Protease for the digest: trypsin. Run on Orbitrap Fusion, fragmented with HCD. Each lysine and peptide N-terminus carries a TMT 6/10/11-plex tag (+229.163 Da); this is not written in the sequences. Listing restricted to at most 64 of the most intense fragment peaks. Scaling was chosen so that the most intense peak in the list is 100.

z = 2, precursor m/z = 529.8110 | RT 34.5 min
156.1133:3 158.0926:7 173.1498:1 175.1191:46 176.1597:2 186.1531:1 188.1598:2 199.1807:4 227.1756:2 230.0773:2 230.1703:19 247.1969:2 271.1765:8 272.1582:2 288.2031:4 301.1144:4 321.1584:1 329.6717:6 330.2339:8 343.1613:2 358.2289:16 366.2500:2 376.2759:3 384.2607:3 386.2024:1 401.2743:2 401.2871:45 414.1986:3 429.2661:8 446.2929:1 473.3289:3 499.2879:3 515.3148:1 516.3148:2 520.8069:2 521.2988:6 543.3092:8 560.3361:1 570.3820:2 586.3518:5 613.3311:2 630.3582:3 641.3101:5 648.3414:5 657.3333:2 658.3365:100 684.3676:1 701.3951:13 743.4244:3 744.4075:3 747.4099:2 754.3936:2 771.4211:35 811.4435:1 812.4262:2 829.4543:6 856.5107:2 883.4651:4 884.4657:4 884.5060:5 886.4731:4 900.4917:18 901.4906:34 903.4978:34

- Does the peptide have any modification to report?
  No, there is none to report.

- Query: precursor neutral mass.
  Multiplying (m/z − 1.00728) by 2 gives a neutral mass of 1057.607 Da.

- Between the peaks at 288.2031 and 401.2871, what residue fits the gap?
  The peaks are 113.0840 apart, matching leucine or isoleucine (L/I) with residue mass 113.0841.

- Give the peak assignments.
  175.1191: y1 +R | 288.2031: y2 +I | 401.2871: y3 +L | 516.3148: y4 +D | 630.3582: y5 +N | 701.3951: y6 +A | 358.2289: b1 +Q | 429.2661: b2 +A | 543.3092: b3 +N | 658.3365: b4 +D | 771.4211: b5 +L | 884.5060: b6 +I | 158.0926: y1-NH3 | 271.1765: y2-NH3 | 384.2607: y3-NH3 | 499.2879: y4-NH3 | 613.3311: y5-NH3 | 684.3676: y6-NH3 | 641.3101: b4-NH3 | 754.3936: b5-NH3 | 330.2339: a1 | 401.2743: a2 | 515.3148: a3 | 743.4244: a5 | 856.5107: a6 | 520.8069: p-H2O++ | 521.2988: p-NH3++ | 199.1807: internal LI-CO | 227.1756: internal LI | 230.0773: internal ND | 301.1144: internal AND | 343.1613: internal NDL | 414.1986: internal ANDL | 230.1703: cleaved tag

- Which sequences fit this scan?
  1. QANDLIR [0.99]

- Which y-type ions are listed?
  y1, y2, y3, y4, y5 and y6.

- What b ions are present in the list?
  b1, b2, b3, b4, b5 and b6.

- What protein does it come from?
  LD13611p (anon-EST:Posey113, Q9W4R9), residues 160 to 166.